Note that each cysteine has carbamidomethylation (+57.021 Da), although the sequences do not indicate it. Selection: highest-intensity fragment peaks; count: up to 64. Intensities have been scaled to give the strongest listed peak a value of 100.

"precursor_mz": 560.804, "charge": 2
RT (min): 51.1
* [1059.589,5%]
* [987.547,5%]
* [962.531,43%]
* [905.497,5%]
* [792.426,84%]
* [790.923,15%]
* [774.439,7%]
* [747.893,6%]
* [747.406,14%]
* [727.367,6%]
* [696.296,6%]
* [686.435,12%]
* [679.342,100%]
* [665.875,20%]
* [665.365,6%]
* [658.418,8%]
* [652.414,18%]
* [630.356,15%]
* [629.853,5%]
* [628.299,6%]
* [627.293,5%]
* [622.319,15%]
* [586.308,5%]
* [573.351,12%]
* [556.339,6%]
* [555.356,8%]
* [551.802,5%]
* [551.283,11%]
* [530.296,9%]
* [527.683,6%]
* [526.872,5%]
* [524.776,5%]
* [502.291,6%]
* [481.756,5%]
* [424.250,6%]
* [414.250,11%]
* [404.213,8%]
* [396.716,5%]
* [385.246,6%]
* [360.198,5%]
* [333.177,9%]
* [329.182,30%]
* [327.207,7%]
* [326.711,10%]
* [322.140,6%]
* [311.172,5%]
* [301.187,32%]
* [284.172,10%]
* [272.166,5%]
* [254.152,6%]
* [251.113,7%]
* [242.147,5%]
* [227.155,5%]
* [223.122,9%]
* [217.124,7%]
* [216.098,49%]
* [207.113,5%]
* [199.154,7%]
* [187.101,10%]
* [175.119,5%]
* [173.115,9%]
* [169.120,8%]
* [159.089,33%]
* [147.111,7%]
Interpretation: SAGLLGAFAGEK [very strong, 99%]
Mods: none; Formula: C50H81N13O16; Monoisotopic mass: 1119.5924 Da; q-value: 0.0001; Order taken from the database: S1-A2, G10-E11
Assigned peaks:
679.342 → y7
792.426 → y8
216.098 → b3
962.531 → y10
301.187 → a4
329.182 → b4
622.319 → y6
551.283 → y5
333.177 → y3
404.213 → y4
147.111 → y1
396.716 → y8(2+)
551.802 → parent-18(2+)
311.172 → b4-18

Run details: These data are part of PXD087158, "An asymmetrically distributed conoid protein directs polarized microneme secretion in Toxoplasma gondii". Organism: Toxoplasma gondii ME49. Sample details: extract: streptavidin enrichment of biotinylated proteins, in-gel tryptic digest. Peptides were produced with trypsin as the protease.